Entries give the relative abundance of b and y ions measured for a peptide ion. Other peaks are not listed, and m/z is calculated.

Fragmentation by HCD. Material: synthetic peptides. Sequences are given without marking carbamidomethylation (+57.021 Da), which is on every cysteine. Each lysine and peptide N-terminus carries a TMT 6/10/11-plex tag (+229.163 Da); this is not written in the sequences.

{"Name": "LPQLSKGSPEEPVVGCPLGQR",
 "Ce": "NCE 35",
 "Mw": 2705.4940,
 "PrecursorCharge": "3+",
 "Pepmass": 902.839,
 "mz": [175.1190, 303.1775, 343.2543, 360.1990, 440.3070, 473.2831, 541.7924, 563.3734, 568.3656, 570.3358, 591.8842, 635.4002, 681.4497, 730.3665, 748.4479, 768.4817, 787.3879, 812.9692, 861.4955, 886.4564, 911.0297, 960.5640, 970.0171, 985.5248, 989.0747, 1013.5331, 1069.0900, 1070.0751, 1082.5775, 1134.1044, 1182.6307, 1211.6201, 1266.6985, 1269.7931, 1340.6627, 1437.7155, 1495.8884, 1524.7476, 1581.7689, 1624.9310],
 "intensity": [180, 20, 999, 70, 30, 10, 20, 80, 110, 200, 100, 220, 80, 70, 170, 50, 350, 350, 90, 240, 160, 70, 50, 80, 50, 100, 40, 110, 839, 30, 779, 210, 60, 50, 60, 400, 20, 90, 190, 20],
 "ion": ["y1", "y2", "b1", "y3", "b2", "y4", "y10²⁺", "b6²⁺", "b3", "y5", "b7²⁺", "b8²⁺", "b4", "y6", "b10²⁺", "b5", "y7", "b11²⁺", "b12²⁺", "y8", "b13²⁺", "b14²⁺", "y16²⁺", "y9", "b15²⁺", "y17²⁺", "b16²⁺", "y18²⁺", "y10", "y19²⁺", "y20²⁺", "y11", "b20²⁺", "b8", "y12", "y13", "b10", "y14", "y15", "b11"]}

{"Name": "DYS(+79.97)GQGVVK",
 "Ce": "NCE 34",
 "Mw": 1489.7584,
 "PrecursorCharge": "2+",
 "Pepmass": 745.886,
 "mz": [345.1971, 376.2757, 475.3441, 508.2605, 574.4125, 631.4340, 759.4926, 816.5141, 860.3389, 1016.4288, 1115.4972],
 "intensity": [829, 999, 500, 290, 120, 410, 90, 450, 60, 60, 50],
 "ion": ["b1", "y1", "y2", "b2", "y3", "y4", "y5", "y6", "b5", "b7", "b8"]}

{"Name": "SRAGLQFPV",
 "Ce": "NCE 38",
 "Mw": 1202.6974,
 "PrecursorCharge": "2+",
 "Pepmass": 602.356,
 "mz": [215.1390, 301.1846, 357.7266, 362.2074, 421.7559, 473.3033, 495.2901, 543.8165, 601.3619, 603.3501, 714.4460, 842.5046, 989.5730],
 "intensity": [999, 20, 40, 90, 569, 40, 250, 100, 10, 320, 70, 240, 140],
 "ion": ["y2", "b4²⁺", "b5²⁺", "y3", "b6²⁺", "b2", "b7²⁺", "b8²⁺", "b4", "y5", "b5", "b6", "b7"]}

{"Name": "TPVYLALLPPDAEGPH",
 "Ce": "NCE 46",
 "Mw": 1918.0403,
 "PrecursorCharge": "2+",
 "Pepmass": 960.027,
 "mz": [156.0768, 253.1295, 310.1510, 331.2179, 428.2707, 439.1936, 510.2307, 527.3391, 625.2576, 690.4024, 722.3104, 803.4865, 819.3632, 874.5236, 987.6076],
 "intensity": [999, 390, 539, 809, 30, 60, 230, 380, 30, 529, 80, 330, 90, 290, 50],
 "ion": ["y1", "y2", "y3", "b1", "b2", "y4", "y5", "b3", "y6", "b4", "y7", "b5", "y8", "b6", "b7"]}

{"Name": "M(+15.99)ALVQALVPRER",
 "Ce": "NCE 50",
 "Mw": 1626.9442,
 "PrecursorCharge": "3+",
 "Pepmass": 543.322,
 "mz": [175.1190, 279.1613, 304.1616, 328.6956, 377.2056, 420.7561, 448.2427, 460.2627, 484.7854, 534.3196, 557.3154, 561.3268, 590.8617, 626.3802, 656.3839, 660.3952, 769.4679, 788.4538, 840.5050, 968.5636, 972.5750, 1251.7532],
 "intensity": [999, 180, 240, 70, 390, 60, 599, 20, 60, 70, 350, 529, 20, 60, 130, 180, 110, 50, 170, 90, 10, 20],
 "ion": ["y1", "y4²⁺", "y2", "y5²⁺", "b1", "y7²⁺", "b2", "y3", "y8²⁺", "y9²⁺", "y4", "b3", "y10²⁺", "y11²⁺", "y5", "b4", "y6", "b5", "y7", "y8", "b7", "y11"]}

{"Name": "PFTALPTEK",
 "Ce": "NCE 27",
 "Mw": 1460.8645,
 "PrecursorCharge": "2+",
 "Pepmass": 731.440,
 "mz": [376.2757, 474.2914, 505.3183, 575.3391, 606.3660, 646.3762, 703.4188, 759.4603, 816.5028, 887.5400, 988.5876, 1086.6033, 1135.6560],
 "intensity": [270, 160, 40, 200, 40, 340, 999, 749, 200, 140, 90, 70, 30],
 "ion": ["y1", "b2", "y2", "b3", "y3", "b4", "y4", "b5", "y5", "y6", "y7", "b8", "y8"]}

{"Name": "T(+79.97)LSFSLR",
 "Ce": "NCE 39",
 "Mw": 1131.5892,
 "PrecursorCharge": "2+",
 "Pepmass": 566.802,
 "mz": [175.1190, 288.2030, 375.2350, 411.1842, 522.3035, 524.2683, 609.3355, 611.3003, 722.4196, 758.3687, 845.4008],
 "intensity": [999, 90, 110, 130, 120, 20, 260, 20, 220, 20, 20],
 "ion": ["y1", "y2", "y3", "b1", "y4", "b2", "y5", "b3", "y6", "b4", "b5"]}

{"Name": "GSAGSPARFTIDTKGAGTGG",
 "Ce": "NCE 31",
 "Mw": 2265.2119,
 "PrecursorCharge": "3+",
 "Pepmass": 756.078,
 "mz": [234.1084, 287.1917, 374.2237, 445.2608, 457.2563, 502.2823, 530.7905, 581.3143, 589.3143, 637.8564, 686.3671, 695.3698, 745.8937, 755.4148, 776.4464, 839.4597, 877.4941, 911.4865, 924.5226, 947.0050, 990.5211, 992.5210, 1105.6051, 1206.6527, 1353.7212, 1389.7324],
 "intensity": [10, 30, 30, 30, 130, 20, 30, 40, 150, 40, 20, 999, 20, 330, 40, 50, 410, 60, 20, 30, 50, 70, 40, 20, 40, 20],
 "ion": ["y3", "b1", "b2", "b3", "b8²⁺", "b4", "b9²⁺", "b10²⁺", "b5", "b11²⁺", "b6", "b12²⁺", "b13²⁺", "y13²⁺", "y7", "y15²⁺", "y8", "y17²⁺", "b14²⁺", "y18²⁺", "y19²⁺", "y9", "y10", "y11", "y12", "b12"]}

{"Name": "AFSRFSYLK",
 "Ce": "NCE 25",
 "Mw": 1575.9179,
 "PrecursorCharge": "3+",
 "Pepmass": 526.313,
 "mz": [245.1835, 301.2073, 346.2081, 376.2757, 419.7423, 448.2757, 463.2583, 489.3598, 544.7900, 565.3320, 601.3320, 638.8662, 652.4232, 739.4551, 886.5236],
 "intensity": [146, 166, 853, 978, 146, 177, 250, 999, 177, 83, 437, 260, 500, 343, 489],
 "ion": ["y2²⁺", "b1", "b4²⁺", "y1", "b5²⁺", "b2", "b6²⁺", "y2", "b7²⁺", "y7²⁺", "b8²⁺", "y8²⁺", "y3", "y4", "y5"]}

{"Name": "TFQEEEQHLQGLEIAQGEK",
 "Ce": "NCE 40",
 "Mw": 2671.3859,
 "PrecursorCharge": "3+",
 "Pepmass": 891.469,
 "mz": [331.2179, 376.2757, 478.2863, 505.3183, 562.3398, 606.3448, 629.7987, 686.3408, 690.3984, 735.3875, 750.3701, 761.4355, 778.8807, 864.4301, 874.5195, 993.4727, 1003.5621, 1121.5312, 1173.6677, 1258.5901, 1301.7262],
 "intensity": [230, 539, 280, 100, 400, 440, 260, 130, 240, 529, 40, 400, 50, 659, 190, 759, 120, 999, 100, 50, 50],
 "ion": ["b1", "y1", "b2", "y2", "y3", "b3", "b8²⁺", "b9²⁺", "y4", "b4", "b10²⁺", "y5", "b11²⁺", "b5", "y6", "b6", "y7", "b7", "y9", "b8", "y10"]}

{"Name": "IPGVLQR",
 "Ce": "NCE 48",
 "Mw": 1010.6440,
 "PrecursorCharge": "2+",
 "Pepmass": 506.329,
 "mz": [175.1190, 303.1775, 343.2543, 416.2616, 440.3070, 515.3300, 572.3515, 596.3969, 669.4042, 709.4810],
 "intensity": [969, 150, 999, 100, 30, 50, 120, 310, 759, 30],
 "ion": ["y1", "y2", "b1", "y3", "b2", "y4", "y5", "b4", "y6", "b5"]}